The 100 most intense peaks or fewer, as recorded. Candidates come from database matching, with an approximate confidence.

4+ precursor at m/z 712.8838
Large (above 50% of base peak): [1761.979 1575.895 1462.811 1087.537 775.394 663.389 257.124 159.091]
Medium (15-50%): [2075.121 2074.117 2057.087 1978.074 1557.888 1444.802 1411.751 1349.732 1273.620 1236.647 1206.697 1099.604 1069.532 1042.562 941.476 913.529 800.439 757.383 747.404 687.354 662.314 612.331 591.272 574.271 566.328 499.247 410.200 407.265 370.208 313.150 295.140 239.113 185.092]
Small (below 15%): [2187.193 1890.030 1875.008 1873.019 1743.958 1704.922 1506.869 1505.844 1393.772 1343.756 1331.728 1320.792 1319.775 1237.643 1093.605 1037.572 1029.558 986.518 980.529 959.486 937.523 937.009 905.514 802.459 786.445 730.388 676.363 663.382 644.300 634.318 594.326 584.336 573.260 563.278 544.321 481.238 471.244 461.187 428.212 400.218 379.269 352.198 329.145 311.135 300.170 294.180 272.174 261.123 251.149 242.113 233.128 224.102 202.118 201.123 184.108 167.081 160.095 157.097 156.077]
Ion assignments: 257.124: y2 +HT, 370.208: y3 +L, 566.328: y5 +PV, 663.382: y6 +P, 905.514: y8 +EL, 1042.562: y9 +H, 1236.647: y11 +GH, 1349.732: y12 +I, 1462.811: y13 +L, 1575.895: y14 +L, 1761.979: y15 +W, 1890.030: y16 +Q, 2074.117: y18 +PS, 1037.572: y18++, 2187.193: y19 +L, 786.445: y21+++ +VA, 261.123: b2 +YP, 591.272: b6, 662.314: b7 +A, 775.394: b8 +L, 959.486: b10 +PS, 1087.537: b11 +Q, 1273.620: b12 +W, 239.113: y2-H2O, 352.198: y3-H2O, 1331.728: y12-H2O, 1444.802: y13-H2O, 1557.888: y14-H2O, 1743.958: y15-H2O, 1873.019: y16-NH3, 937.009: y16-NH3++, 980.529: y17-NH3++, 2057.087: y18-NH3, 573.260: b6-H2O, 644.300: b7-H2O, 757.383: b8-H2O, 941.476: b10-H2O, 1069.532: b11-H2O, 233.128: a2, 563.278: a6, 634.318: a7, 747.404: a8, 157.097: int(PS-CO), 167.081: int(PS-H2O), 185.092: int(PS), 224.102: int(PSG-H2O), 242.113: int(PSG), 251.149: int(LH), 272.174: int(WL-CO), 294.180: int(PPV), 295.140: int(PSQ-H2O), 300.170: int(WL), 313.150: int(PSQ), 329.145: int(PSGS), 407.265: int(LPPV), 428.212: int(PSGSV), 461.187: int(GHHE), 499.247: int(PSGSVA), 544.321: int(PPVLH), 159.091: Imm-W, 160.095: Imm-W M+1, 1237.643: y11 M+1, 2075.121: y18 M+1
ID: YPSGSVALPSQWLLIGHHELPPVLHT
How sure: 0.95
Other possibilities: -
Molecular formula: C134H202N34O35; Matched intensity: 71%; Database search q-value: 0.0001; Protein's organism: Homo sapiens; Specificity: one end was not made by the enzyme; Order not shown by the fragments: Y1-P2, S3-S5, P9-S10, G16-H17, E19-L20, P22-V23, H25-T26

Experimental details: Species: Homo sapiens. Experimental condition: strain: LS174T; material: colon epithelial cell line. Proteins were subjected to digestion with trypsin. The measurements were made on Q Exactive. Peaks come from MaxQuant's processed lists, in which most multiply charged fragments are given as 1+.